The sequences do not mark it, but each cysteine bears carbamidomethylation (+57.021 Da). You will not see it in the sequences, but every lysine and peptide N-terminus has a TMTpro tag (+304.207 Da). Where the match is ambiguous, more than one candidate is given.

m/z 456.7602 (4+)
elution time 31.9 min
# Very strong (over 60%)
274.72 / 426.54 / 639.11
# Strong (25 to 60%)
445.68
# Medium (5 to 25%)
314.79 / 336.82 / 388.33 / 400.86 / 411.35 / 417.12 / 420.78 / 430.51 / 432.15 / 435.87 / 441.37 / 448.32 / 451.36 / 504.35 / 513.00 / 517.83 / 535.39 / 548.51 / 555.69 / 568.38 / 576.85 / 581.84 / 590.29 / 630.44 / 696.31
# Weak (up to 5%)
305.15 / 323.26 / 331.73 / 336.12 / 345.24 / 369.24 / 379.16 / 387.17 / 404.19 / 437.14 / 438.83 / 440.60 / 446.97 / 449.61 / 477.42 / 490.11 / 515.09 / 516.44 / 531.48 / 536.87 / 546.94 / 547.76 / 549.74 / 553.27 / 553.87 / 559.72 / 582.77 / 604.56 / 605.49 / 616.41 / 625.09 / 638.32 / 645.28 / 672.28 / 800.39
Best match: VMHQPHAGNPK 0.99
Error: -0.3 ppm | Bond coverage: 8 of 10 | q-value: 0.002 | Precursor neutral mass: 1823.012 Da | Specificity: one end was not made by the enzyme | Residues the ladder does not order: P5-H6, A7-G8
Peak assignments: y1 at 451.36, y2 at 548.51, y2^2 at 274.72, y7^2 at 513.00, b1 at 404.19, b2 at 535.39, b3^2 at 336.82, b4 at 800.39, b4^2 at 400.86, b6^2 at 517.83, b8^2 at 581.84, b8^3 at 388.33, b9^2 at 639.11, b9^3 at 426.54

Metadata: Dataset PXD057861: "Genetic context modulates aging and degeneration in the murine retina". Taxon: Mus musculus. Conditions of this sample: material: retina; mixed conditions: nine mouse strains at 4, 12 and 18 months, both sexes, plus pooled carrier channel. The peptides result from digestion with trypsin. The spectra come from Orbitrap Eclipse, and fragmentation was by CID. Fragments were measured at unit resolution, so match them within 0.5 m/z.